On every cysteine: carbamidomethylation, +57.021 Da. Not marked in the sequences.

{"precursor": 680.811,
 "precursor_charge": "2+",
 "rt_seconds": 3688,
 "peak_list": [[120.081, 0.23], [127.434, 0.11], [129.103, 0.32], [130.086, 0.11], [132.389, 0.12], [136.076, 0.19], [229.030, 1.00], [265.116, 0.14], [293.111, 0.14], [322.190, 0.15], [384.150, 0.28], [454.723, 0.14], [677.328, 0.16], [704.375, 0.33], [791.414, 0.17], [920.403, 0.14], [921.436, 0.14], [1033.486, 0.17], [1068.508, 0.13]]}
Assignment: YENYSPAVDFR
Chance of being right: 90%
Explained intensity: 36% | Source protein: Probable E3 ubiquitin-protein ligase HERC3 (HERC3, Q15034) | Taxon: Homo sapiens | Neutral mass: 1359.607 Da
Fragment matches:
- y6, 704.38
- F immonium, 120.08
- Y immonium, 136.08
- y7, 791.41
- y2, 322.19
- b2, 293.11
- a2, 265.12
- y9, 1068.51

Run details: Derived from Homo sapiens. Experimental condition: material: frontal cortex; clinical group: Alzheimer's disease. Digested with trypsin. These are HCD spectra acquired on Orbitrap Eclipse.